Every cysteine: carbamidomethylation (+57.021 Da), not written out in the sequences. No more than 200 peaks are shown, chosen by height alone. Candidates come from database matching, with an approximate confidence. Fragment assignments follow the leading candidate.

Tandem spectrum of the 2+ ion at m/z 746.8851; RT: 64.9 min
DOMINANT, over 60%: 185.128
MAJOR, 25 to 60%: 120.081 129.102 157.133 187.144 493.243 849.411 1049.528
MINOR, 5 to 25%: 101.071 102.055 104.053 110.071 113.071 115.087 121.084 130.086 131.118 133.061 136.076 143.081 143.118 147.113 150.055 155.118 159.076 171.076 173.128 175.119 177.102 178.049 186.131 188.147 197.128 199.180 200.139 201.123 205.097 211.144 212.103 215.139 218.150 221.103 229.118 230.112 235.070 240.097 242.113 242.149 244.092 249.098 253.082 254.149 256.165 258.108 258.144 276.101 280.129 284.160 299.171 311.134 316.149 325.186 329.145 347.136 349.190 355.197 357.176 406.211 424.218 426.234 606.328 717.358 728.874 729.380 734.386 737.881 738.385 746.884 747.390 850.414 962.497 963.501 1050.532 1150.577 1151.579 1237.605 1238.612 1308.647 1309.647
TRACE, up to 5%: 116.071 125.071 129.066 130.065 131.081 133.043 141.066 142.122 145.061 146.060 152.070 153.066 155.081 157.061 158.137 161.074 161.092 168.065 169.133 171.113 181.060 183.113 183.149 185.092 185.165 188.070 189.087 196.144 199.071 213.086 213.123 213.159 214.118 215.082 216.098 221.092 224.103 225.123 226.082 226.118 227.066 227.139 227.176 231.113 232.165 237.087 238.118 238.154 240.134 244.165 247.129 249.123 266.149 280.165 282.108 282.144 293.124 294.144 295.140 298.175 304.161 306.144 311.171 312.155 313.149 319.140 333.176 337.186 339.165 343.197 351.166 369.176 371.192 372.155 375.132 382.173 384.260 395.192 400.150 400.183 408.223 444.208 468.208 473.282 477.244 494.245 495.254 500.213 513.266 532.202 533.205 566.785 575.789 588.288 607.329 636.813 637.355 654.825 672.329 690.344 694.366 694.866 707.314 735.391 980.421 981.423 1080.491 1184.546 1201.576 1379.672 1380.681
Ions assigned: Imm-Q (101.071), Imm-M (104.053), internal AA-CO (115.087), y1-H2O (129.102), y1-NH3 (130.086), internal AS-CO (131.081), internal AS-H2O (141.066), internal AA (143.081), internal SG (145.061), y1 (147.113), a2 (157.133), a2 13C (158.137), internal AS (159.076), internal ST-CO (161.092), internal ST-H2O (171.076), b2 (185.128), b2 13C (186.131), internal ST (189.087), y2-H2O (200.139), y2-NH3 (201.123), internal AAS-H2O (212.103), internal DQ-CO (216.098), y2 (218.150), internal ID (229.118), internal AAS (230.112), b3-H2O (238.154), internal ISG-H2O (240.134), internal QI (242.149), internal DQ (244.092), b3 (256.165), internal ISG (258.144), internal SGM (276.101), internal SID (316.149), b4-H2O (325.186), b4 (343.197), internal SGMA (347.136), y3 (349.190), internal IDQ (357.176), y4 (406.211), b5-H2O (426.234), internal SIDQ (444.208), y5 (493.243), y5 13C (494.245), b6-H2O (513.266), y11-H2O^2+ (566.785), y11^2+ (575.789), y6 (606.328), y6 13C (607.329), y13^2+ (654.825), y14^2+ (690.344), y7-NH3 (717.358), y7 (734.386), y7 13C (735.391), prec-H2O^2+ (737.881), prec-H2O^2+ 13C (738.385), prec^2+ (746.884), prec^2+ 13C (747.390), y8 (849.411), y8 13C (850.414), y9 (962.497), y9 13C (963.501), y10 (1049.528), y10 13C (1050.532), y11 (1150.577), y11 13C (1151.579), y12 (1237.605), y12 13C (1238.612), y13 (1308.647), y13 13C (1309.647), y14 (1379.672), y14 13C (1380.681)
Likeliest peptide: IAASTSIDQISGMAK (0.99)
Mods: none
Backbone bonds with an ion: 14 of 14
Protein's organism: Brugia malayi
Precursor neutral mass: 1491.756 Da
Order taken from the database: none

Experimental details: Species: Brugia malayi. Recorded for this sample: material: microfilariae; time: microfilariae; treatment: PNGase F deglycosylation in 18O water; extract: total tryptic peptides (no enrichment). The protease used was trypsin. Mass spectrometer Q Exactive, fragmentation HCD.